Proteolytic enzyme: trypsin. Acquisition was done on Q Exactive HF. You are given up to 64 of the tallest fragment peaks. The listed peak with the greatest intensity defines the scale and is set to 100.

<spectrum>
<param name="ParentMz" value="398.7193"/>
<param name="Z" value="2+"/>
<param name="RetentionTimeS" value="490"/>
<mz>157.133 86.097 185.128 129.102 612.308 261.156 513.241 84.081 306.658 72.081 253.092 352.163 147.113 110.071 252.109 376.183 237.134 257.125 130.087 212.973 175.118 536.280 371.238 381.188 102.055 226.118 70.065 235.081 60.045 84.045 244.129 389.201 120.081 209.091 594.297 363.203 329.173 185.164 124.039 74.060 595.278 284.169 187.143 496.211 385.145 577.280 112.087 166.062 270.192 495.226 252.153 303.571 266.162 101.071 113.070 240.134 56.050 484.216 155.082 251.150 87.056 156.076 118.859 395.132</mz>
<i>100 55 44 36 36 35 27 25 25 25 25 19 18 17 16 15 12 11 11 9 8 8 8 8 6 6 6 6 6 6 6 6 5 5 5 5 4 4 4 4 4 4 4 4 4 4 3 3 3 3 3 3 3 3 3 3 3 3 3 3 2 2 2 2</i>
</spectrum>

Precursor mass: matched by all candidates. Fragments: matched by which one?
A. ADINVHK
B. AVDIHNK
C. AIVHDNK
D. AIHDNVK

Chosen: C (AIVHDNK). b and y ions with a match: 3 for A, 4 for B, 10 for C and 5 for D.

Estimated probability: 99%
Identified fragments: 72.081 [imm(V)] | 84.081 [imm(K-NH3)] | 86.097 [imm(L/I)] | 87.056 [imm(N)] | 110.071 [imm(H)] | 129.102 [y1-H2O] | 130.087 [y1-NH3] | 147.113 [y1] | 157.133 [a2] | 185.128 [b2] | 237.134 [int. VH] | 244.129 [y2-NH3] | 253.092 [int. HD] | 257.125 [y4(2+)] | 261.156 [y2] | 306.658 [y5(2+)] | 352.163 [int. VHD] | 363.203 [y6(2+)] | 376.183 [y3] | 495.226 [y4-H2O] | 496.211 [y4-NH3] | 513.241 [y4] | 536.280 [b5] | 594.297 [y5-H2O] | 595.278 [y5-NH3] | 612.308 [y5]